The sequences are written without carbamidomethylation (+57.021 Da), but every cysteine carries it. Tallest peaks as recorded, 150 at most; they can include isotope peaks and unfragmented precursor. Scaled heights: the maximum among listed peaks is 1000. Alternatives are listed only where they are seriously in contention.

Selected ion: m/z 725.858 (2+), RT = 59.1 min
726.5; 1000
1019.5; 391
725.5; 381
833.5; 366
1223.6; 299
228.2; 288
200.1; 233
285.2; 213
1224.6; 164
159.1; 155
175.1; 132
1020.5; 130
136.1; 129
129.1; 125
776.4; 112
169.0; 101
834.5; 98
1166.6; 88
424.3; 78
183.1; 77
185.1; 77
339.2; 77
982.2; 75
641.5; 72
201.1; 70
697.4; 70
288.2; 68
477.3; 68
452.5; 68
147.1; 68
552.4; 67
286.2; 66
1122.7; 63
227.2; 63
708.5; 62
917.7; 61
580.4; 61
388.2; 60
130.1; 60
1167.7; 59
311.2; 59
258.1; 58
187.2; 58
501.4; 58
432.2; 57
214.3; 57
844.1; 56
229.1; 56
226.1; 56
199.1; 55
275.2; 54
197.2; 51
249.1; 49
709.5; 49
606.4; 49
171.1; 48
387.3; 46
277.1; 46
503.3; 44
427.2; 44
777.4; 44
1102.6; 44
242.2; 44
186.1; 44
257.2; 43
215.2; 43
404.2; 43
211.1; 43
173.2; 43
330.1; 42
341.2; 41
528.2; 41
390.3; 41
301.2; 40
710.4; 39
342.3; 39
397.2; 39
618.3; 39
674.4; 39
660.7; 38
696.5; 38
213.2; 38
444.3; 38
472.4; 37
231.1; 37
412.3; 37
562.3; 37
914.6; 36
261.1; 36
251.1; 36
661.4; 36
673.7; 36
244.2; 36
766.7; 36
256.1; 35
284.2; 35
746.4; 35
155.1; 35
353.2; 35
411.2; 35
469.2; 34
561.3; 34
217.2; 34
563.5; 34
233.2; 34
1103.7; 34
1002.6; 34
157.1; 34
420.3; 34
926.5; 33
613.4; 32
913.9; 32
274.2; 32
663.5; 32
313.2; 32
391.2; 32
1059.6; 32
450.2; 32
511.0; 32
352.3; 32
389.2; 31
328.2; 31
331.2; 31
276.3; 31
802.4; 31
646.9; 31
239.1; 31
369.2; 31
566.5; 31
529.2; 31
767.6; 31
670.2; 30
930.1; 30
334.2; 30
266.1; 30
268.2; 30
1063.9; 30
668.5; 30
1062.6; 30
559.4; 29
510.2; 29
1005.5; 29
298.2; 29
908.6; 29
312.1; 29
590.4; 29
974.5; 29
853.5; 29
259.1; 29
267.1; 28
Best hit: NLGFWGGLESSQR, 0.99
PTMs: none
Elemental formula: C64H95N19O20
Theoretical neutral mass: 1449.7001 Da
Share of listed intensity explained: 33%
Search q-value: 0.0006
Protein: Isoform 2 of Voltage-dependent L-type calcium channel subunit beta-1 (CACNB1, Q02641-2)
Position in protein: 499-511
Order not shown by the fragments: N1-L2, G7-L8, S11-Q12
Ion assignments:
- 1019.5: y9
- 833.5: y8
- 1223.6: y11
- 228.2: b2
- 200.1: a2
- 285.2: b3
- 1224.6: y11 isotope
- 159.1: imm W
- 175.1: y1
- 1020.5: y9 isotope
- 776.4: y7
- 834.5: y8 isotope
- 1166.6: y10
- 477.3: y4
- 1167.7: y10 isotope
- 432.2: b4
- 606.4: y5
- 777.4: y7 isotope
- 257.2: a3
- 404.2: a4
- 211.1: b2-NH3
- 390.3: y3
- 618.3: b5
- 157.1: y1-H2O
- 268.2: b3-NH3
- 510.2: y9++
- 590.4: a5
- 974.5: b9

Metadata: The sample originates from Homo sapiens. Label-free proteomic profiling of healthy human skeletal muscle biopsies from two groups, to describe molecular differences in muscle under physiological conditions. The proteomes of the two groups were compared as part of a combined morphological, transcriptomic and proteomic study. Sample details: material: skeletal muscle biopsy; clinical group: healthy (no neuromuscular disorder); extract: whole tissue protein lysate, tryptic digest. Proteins were digested with trypsin. These are HCD spectra acquired on Orbitrap Fusion Lumos. Expect fragment mass errors of up to 0.5 m/z.